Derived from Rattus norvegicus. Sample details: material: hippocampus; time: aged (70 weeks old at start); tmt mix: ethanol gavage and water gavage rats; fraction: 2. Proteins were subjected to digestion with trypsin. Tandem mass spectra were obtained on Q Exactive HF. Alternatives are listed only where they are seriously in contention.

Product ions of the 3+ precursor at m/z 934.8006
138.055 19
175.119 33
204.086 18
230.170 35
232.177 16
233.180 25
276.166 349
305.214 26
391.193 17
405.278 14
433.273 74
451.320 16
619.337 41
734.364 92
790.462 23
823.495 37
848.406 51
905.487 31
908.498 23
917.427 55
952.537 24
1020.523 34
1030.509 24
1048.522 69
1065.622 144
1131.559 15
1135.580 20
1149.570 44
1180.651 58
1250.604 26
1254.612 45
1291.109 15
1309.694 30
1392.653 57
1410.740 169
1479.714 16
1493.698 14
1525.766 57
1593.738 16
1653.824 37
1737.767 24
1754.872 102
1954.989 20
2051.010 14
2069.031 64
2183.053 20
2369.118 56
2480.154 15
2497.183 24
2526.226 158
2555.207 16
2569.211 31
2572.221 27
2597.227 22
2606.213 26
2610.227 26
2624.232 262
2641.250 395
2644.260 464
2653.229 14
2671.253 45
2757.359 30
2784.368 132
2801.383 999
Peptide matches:
1. [+304.2071]-QGEDNSITQDTEDLEK[+304.2071]DTR: very strong
Mods: a TMTpro tag on the N-terminus and a TMTpro tag on K16
Chemical formula: C102[13C]14H190N28[15N]4O47
Mass error: -0.4 ppm
Explained intensity: 37%
Backbone bonds with an ion: 16 of 18
Measured neutral mass: 2801.380 Da
Residues the ladder does not order: G2-E3, S6-I7
Peak identities: 175.119: y1+ +R; 276.166: y2+ +T; 391.193: y3+ +D; 823.495: y4+ +K[+304.2071]; 952.537: y5+ +E; 1065.622: y6+ +L; 1180.651: y7+ +D; 1309.694: y8+ +E; 1410.740: y9+ +T; 1525.766: y10+ +D; 1653.824: y11+ +Q; 1754.872: y12+ +T; 1954.989: y14+ +SI; 2069.031: y15+ +N; 433.273: b1+ +[+304.2071]-Q; 619.337: b3+ +GE; 734.364: b4+ +D; 848.406: b5+ +N; 1048.522: b7+ +SI; 1149.570: b8+ +T; 1392.653: b10+ +QD; 1493.698: b11+ +T; 1737.767: b13+ +ED; 2051.010: y15-H2O+; 917.427: b6-H2O+; 1030.509: b7-H2O+; 1131.559: b8-H2O+; 405.278: a1+; 1020.523: a7+; 790.462: internal DLEK[+304.2071]; 305.214: cleaved tag